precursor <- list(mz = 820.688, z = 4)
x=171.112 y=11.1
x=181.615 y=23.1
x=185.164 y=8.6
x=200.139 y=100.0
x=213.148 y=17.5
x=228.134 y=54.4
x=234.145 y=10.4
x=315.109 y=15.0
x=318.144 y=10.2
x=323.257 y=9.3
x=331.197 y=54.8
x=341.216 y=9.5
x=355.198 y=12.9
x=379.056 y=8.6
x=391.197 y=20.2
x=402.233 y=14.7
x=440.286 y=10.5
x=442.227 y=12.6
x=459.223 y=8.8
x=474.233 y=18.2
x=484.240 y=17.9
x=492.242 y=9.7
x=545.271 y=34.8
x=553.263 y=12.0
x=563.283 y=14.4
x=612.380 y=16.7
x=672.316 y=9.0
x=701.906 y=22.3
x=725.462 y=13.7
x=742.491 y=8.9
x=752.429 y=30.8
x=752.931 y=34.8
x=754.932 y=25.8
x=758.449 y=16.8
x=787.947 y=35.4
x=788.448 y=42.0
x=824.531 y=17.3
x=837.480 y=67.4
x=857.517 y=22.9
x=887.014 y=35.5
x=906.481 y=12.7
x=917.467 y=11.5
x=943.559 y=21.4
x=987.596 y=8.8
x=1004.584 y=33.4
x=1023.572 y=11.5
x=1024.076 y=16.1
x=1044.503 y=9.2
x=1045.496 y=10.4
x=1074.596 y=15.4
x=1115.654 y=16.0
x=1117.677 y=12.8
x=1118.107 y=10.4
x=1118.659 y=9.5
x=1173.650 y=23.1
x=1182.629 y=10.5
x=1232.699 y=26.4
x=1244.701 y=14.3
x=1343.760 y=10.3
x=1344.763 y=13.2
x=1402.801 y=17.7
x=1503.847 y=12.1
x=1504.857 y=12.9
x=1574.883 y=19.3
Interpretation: NIYTAPSGLESTC(cam)LVVATGLDLFVTRVAPSK [very strong, 99%]
PTMs: carbamidomethylation on C13; Formula: C146H239N37O46S; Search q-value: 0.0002; Precursor neutral mass: 3278.723 Da; Order not fixed by the main ion series: N1-I2, P6-L9, E10-T12, G19-L20, T25-V27, S30-K31
What each peak is: 171.112 -> internal GL; 200.139 -> a2; 228.134 -> b2; 234.145 -> y2; 331.197 -> y3; 355.198 -> internal PSGL; 391.197 -> b3; 402.233 -> y4; 474.233 -> b4-H2O; 484.240 -> internal PSGLE; 492.242 -> b4; 545.271 -> b5-H2O; 563.283 -> b5; 701.906 -> y13++; 752.429 -> y14++; 752.931 -> y14++ iso1; 758.449 -> y7; 787.947 -> y15++; 788.448 -> y15++ iso1; 837.480 -> y16++; 857.517 -> y8; 887.014 -> y17++; 906.481 -> y26+++; 917.467 -> b9; 943.559 -> y18++; 1004.584 -> y9; 1023.572 -> y19++; 1024.076 -> y19++ iso1; 1117.677 -> y10; 1232.699 -> y11; 1402.801 -> y13; 1503.847 -> y14; 1504.857 -> y14 iso1; 1574.883 -> y15

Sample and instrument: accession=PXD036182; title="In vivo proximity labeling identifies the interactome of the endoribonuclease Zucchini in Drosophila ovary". Species sampled: Drosophila melanogaster. Sample conditions: material: ovary; extract: streptavidin-enriched biotinylated peptides. Peptides were generated by digestion with trypsin. Instrument and fragmentation method: Orbitrap Eclipse, HCD.